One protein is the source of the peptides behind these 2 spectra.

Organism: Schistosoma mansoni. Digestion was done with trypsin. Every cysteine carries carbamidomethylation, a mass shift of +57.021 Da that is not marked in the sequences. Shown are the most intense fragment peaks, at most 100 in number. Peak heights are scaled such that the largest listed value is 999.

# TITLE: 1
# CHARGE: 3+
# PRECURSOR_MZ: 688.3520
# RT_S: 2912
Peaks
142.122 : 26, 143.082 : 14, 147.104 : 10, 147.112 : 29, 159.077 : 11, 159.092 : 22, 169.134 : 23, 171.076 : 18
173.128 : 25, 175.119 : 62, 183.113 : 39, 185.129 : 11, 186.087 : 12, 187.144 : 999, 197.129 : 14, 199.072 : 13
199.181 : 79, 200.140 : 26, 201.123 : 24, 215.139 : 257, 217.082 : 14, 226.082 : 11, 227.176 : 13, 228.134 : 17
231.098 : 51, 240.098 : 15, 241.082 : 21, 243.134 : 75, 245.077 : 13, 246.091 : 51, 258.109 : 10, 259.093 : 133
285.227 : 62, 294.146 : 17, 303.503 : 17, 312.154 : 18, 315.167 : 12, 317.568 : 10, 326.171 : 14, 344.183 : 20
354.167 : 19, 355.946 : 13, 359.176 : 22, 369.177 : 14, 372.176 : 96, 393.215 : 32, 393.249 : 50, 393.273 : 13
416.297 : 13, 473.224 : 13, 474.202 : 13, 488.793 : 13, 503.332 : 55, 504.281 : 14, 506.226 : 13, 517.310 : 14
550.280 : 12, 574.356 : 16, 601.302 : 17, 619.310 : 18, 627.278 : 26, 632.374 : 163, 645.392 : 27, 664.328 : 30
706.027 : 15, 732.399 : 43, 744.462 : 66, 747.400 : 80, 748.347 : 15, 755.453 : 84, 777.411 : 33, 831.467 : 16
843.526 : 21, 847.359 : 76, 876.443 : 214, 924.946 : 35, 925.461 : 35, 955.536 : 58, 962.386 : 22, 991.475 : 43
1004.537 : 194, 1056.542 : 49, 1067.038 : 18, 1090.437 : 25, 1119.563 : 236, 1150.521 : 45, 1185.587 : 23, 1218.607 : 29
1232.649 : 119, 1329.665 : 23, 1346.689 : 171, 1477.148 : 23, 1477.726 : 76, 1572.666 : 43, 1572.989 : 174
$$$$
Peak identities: y1 147.112 | y3 416.297 | y4 503.332 | y5 632.374 | y6 747.400 | y7 876.443 | y8 1004.537 | y9 1119.563 | y10 1232.649 | y11 1346.689 | y12 1477.726 | y15++ 924.946 | b2 215.139 | b3 344.183 | b4 473.224 | y3-NH3++ 200.140 | y11-NH3 1329.665 | b2-H2O 197.129 | b3-H2O 326.171 | a2 187.144 | int SL-CO 173.128 | int SL-H2O 183.113 | int ES-H2O 199.072 | int SL 201.123 | int ES 217.082 | int NL 228.134 | int EE-CO 231.098 | int EE-H2O 241.082 | int LE 243.134 | int ED 245.077 | int MN 246.091 | int EE 259.093 | int LEE-H2O 354.167 | int IMN 359.176 | int LEE 372.176 | int MNLD 474.202
Top hit: TLEEIMNLDKEDESLRK, very strong

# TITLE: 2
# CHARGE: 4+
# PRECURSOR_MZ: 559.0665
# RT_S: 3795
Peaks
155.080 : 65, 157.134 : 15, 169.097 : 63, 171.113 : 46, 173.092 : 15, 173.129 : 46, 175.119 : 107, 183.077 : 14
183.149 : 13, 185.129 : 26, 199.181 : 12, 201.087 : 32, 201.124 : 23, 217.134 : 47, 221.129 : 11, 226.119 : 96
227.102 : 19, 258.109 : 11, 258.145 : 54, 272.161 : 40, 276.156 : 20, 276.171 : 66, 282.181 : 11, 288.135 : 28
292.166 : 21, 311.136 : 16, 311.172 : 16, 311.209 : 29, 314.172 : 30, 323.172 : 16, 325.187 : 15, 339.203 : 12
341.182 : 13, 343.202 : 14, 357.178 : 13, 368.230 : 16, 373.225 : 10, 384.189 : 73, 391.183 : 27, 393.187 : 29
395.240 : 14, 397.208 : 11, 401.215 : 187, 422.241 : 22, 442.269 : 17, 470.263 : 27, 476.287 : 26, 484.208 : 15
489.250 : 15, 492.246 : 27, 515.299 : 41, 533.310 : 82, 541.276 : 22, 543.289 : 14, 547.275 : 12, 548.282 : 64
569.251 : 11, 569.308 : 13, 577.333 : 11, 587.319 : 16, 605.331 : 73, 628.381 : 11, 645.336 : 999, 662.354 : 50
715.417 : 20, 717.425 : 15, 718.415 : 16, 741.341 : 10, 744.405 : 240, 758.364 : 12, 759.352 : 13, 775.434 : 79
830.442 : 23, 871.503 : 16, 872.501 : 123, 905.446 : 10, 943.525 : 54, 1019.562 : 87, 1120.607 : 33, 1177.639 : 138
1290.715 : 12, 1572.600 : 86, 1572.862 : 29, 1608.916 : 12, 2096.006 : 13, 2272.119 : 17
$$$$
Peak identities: y1 175.119 | y3 401.215 | y4 548.282 | y5 645.336 | y5++ 323.172 | y6 744.405 | y8 1019.562 | y9 1120.607 | y10 1177.639 | y11 1290.715 | y16++ 871.503 | b2 292.166 | b4 492.246 | b5 605.331 | b6 718.415 | b7 775.434 | b9 943.525 | y3-NH3 384.189 | b5-H2O 587.319 | a5 577.333 | int AL-CO 157.134 | int PA 169.097 | int LG 171.113 | int EA-CO 173.092 | int EA-H2O 183.077 | int AL 185.129 | int EA 201.087 | int GPA 226.119 | int PE 227.102 | int KE 258.145 | int LGT 272.161 | int FK 276.171 | int PAL 282.181 | int EAL 314.172 | int LGPA 339.203 | int KEAL 442.269 | int TFKV 476.287
Top hit: YKEALLGPALGTFKVPFPER, very strong

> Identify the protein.
Rho GDP-dissociation inhibitor-related (G4VK76).

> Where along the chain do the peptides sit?
TLEEIMNLDKEDESLRK (26-42), YKEALLGPALGTFKVPFPER (43-62).

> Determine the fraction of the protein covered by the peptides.
Sequence coverage: 37/200 residues, 18%.